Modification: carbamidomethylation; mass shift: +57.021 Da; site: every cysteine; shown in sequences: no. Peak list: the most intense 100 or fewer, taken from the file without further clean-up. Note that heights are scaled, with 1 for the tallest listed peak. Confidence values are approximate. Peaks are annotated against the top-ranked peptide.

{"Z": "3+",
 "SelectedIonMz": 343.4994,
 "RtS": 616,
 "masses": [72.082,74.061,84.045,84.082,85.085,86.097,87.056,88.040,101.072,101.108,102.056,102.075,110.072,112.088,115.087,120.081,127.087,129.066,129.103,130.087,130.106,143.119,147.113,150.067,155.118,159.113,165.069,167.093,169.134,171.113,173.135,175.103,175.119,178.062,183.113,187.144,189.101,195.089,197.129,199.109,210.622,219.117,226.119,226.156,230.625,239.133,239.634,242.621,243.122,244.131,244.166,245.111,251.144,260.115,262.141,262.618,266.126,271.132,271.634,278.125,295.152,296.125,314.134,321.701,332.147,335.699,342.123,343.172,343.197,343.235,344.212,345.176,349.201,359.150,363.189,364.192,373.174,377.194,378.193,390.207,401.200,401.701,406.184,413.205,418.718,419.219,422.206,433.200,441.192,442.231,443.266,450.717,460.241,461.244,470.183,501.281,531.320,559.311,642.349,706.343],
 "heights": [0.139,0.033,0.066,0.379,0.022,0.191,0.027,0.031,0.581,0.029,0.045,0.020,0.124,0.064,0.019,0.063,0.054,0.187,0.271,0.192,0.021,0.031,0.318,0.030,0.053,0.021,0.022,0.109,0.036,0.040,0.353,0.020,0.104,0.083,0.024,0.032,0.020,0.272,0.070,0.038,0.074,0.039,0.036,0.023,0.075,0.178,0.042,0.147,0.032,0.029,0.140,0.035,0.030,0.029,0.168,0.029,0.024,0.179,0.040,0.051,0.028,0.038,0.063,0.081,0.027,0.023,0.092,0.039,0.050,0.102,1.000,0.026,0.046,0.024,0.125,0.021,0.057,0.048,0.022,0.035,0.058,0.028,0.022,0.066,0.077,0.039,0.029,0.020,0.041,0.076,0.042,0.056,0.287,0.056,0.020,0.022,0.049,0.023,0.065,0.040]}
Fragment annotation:
  147.113 y1 +K
  74.061 y1++
  262.141 y2 +D
  363.189 y3 +T
  460.241 y4 +P
  230.625 y4++
  559.311 y5 +V
  706.343 y6 +M[+15.9949]
  422.206 y7++ +H
  450.717 y8++ +G
  129.066 b2 +GA
  470.183 b5 +GHM[+15.9949]
  129.103 y1-H2O
  130.087 y1-NH3
  244.131 y2-H2O
  245.111 y2-NH3
  345.176 y3-H2O
  442.231 y4-H2O
  642.349 y6-CH4SO
  390.207 y7-CH4SO++
  413.205 y7-H2O++
  418.718 y8-CH4SO++
  406.184 b5-CH4SO
  101.072 a2
  266.126 internal AGH
  296.125 internal PTD-H2O
  314.134 internal PTD
  342.123 internal GHM[+15.9949]
  441.192 internal GHM[+15.9949]V
  72.082 imm. V
  84.082 imm. K-NH3
  88.040 imm. D
  101.108 imm. K
  110.072 imm. H
  85.085 imm. K-NH3 iso1
  102.075 a2 iso1
  130.106 y1-H2O iso1
  364.192 y3 iso1
  419.219 y8-CH4SO++ iso1
  461.244 y4 iso1
Sequences that fit:
1) GAGHM[+15.9949]VPTDK (99%)
Modified residues: oxidation on M5
Chemical formula: C42H69N13O15S
Monoisotopic mass: 1027.4757 Da
Precursor mass error: +0.7 ppm
Share of listed intensity explained: 46%
Bonds covered: 8 of 9
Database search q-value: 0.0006
Organism: Homo sapiens
Measured neutral mass: 1027.476 Da
Stretches of unproven order: G1-A2

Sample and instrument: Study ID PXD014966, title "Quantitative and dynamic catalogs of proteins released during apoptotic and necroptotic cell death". Species: Homo sapiens. The sample: time: 7 h; method: label-free. Proteins were subjected to digestion with trypsin. Ion dissociation was performed by HCD.